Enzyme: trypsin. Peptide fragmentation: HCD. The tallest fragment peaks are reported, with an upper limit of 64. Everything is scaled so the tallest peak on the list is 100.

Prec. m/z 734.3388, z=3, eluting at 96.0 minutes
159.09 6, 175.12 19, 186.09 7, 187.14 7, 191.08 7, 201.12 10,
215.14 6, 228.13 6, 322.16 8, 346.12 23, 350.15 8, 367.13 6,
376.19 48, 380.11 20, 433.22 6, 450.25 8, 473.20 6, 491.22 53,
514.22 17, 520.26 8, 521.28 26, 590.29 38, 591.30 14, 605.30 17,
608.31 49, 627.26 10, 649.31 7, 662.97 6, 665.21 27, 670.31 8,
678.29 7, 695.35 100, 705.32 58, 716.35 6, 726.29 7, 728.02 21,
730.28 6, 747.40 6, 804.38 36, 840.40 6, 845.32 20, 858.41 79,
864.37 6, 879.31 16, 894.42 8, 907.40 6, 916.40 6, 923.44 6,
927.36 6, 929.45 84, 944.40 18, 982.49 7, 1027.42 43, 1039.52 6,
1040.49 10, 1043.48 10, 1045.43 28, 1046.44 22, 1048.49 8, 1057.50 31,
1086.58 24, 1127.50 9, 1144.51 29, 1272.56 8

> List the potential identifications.
YWENHDVTVQAYSSAQFR
Estimated confidence: 0.99

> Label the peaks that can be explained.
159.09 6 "imm(W)", 175.12 19 "y1+", 186.09 7 "?", 187.14 7 "?", 191.08 7 "?", 201.12 10 "VT internal",
215.14 6 "?", 228.13 6 "VQ internal", 322.16 8 "a2+", 346.12 23 "?", 350.15 8 "b2+", 367.13 6 "NHD internal",
376.19 48 "?", 380.11 20 "?", 433.22 6 "y3-NH3+", 450.25 8 "y3+", 473.20 6 "?", 491.22 53 "?",
514.22 17 "b8-H2O++", 520.26 8 "y9-H2O++", 521.28 26 "y4+", 590.29 38 "?", 591.30 14 "?", 605.30 17 "?",
608.31 49 "y5+", 627.26 10 "?", 649.31 7 "?", 662.97 6 "?", 665.21 27 "?", 670.31 8 "?",
678.29 7 "?", 695.35 100 "y6+", 705.32 58 "?", 716.35 6 "?", 726.29 7 "?", 728.02 21 "?",
730.28 6 "b5+", 747.40 6 "?", 804.38 36 "?", 840.40 6 "y7-H2O+", 845.32 20 "b6+", 858.41 79 "y7+",
864.37 6 "?", 879.31 16 "?", 894.42 8 "?", 907.40 6 "?", 916.40 6 "a7+", 923.44 6 "?",
927.36 6 "b7-NH3+", 929.45 84 "y8+", 944.40 18 "b7+", 982.49 7 "?", 1027.42 43 "b8-H2O+", 1039.52 6 "?",
1040.49 10 "y9-NH3+", 1043.48 10 "?", 1045.43 28 "b8+", 1046.44 22 "?", 1048.49 8 "?", 1057.50 31 "y9+",
1086.58 24 "?", 1127.50 9 "b9-NH3+", 1144.51 29 "b9+", 1272.56 8 "b10+"

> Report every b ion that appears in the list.
b2, b5, b6, b7, b8, b9 and b10.

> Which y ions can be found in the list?
y1, y3, y4, y5, y6, y7, y8 and y9.

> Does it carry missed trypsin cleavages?
No site was missed.